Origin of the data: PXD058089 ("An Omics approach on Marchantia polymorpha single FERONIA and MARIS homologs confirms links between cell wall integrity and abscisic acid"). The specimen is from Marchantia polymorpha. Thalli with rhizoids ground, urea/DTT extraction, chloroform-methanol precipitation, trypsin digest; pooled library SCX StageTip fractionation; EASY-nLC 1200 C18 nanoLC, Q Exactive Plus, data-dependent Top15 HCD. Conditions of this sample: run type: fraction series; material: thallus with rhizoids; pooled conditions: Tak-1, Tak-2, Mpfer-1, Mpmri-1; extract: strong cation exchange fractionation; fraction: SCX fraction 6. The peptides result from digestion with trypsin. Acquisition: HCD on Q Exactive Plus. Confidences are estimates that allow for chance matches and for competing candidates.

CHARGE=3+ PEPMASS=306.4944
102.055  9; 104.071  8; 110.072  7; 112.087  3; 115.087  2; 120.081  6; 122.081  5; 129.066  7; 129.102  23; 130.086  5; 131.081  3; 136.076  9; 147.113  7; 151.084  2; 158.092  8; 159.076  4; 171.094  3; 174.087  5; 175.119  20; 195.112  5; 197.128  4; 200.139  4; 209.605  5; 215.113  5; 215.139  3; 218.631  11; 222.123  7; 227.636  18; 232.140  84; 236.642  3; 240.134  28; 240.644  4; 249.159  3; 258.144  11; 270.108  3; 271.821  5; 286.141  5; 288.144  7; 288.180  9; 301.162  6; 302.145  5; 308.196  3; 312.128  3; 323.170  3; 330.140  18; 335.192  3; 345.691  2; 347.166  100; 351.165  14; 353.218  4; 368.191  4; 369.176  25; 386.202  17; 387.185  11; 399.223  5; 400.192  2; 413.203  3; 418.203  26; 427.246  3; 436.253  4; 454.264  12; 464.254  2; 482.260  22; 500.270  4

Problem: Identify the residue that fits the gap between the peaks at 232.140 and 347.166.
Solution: Gap of 115.026 observed, consistent with residue mass 115.027 for asparagine (N) with deamidation.

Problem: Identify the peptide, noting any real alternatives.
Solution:
1) EKEIAN(+0.98)GR (0.99)

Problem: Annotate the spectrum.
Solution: {"a1": 102.06, "immonium R-NH3": 112.09, "y1-NH3": 158.09, "y3++": 174.09, "y1": 175.12, "y4++": 209.61, "y2-NH3": 215.11, "y2": 232.14, "b2-H2O": 240.13, "b2": 258.14, "y3-NH3": 330.14, "y3": 347.17, "b3-H2O": 369.18, "y7-NH3++": 386.20, "b3": 387.19, "y4-H2O": 400.19, "y4": 418.20, "b4-H2O": 482.26, "b4": 500.27}

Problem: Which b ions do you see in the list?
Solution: b2, b3 and b4.

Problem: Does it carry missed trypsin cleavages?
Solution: Missed after K2; count 1.